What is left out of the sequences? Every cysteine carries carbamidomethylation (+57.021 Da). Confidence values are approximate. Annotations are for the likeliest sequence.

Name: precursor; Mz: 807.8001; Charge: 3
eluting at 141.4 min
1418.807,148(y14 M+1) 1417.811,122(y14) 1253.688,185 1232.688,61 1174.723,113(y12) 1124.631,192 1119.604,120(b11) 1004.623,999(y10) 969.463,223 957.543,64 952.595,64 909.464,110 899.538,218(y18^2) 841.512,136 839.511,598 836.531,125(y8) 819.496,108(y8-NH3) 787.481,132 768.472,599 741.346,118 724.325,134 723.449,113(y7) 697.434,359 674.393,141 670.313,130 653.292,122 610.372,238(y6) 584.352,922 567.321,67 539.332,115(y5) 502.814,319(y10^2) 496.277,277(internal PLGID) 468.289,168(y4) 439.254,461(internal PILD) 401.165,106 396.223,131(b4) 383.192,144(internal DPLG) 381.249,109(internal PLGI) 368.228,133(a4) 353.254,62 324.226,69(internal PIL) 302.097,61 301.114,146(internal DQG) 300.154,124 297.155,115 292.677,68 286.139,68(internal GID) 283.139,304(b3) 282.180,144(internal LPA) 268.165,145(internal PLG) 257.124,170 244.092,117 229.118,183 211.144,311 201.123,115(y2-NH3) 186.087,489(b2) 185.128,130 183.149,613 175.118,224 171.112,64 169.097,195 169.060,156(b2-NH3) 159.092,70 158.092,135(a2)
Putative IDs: {"ANPILDPLGIDQGLPALIAAHLAK": "99%"}
Elemental formula: C111H185N29O31
Calculated monoisotopic mass: 2420.3791 Da
Precursor mass error: -0.3 ppm
Intensity explained: 46%
Cleavages seen: 13 of 23
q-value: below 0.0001
Taxon: Ruegeria pomeroyi
Observed mass: 2420.378 Da
Likely interfering peptide: NAAANDIALDVVEGDIAALPQALR/3 at m/z 807.43, with 175.12 = y1 | 257.12 = b3 | 584.35 = y5 | 670.31 = b7 | 697.43 = y6 | 741.35 = b8 | 768.47 = y7 | 839.51 = y8 | 952.60 = y9 | 969.46 = b10 | 1253.69 = y12

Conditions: Organisms in this study: Alteromonas macleodii and Ruegeria pomeroyi DSS-3. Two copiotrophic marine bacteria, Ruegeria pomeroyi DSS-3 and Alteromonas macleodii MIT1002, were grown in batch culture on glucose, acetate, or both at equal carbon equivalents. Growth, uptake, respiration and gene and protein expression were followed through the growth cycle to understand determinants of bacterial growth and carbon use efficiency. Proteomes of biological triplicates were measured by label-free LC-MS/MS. The digesting enzyme was trypsin. Instrument used: Orbitrap Fusion.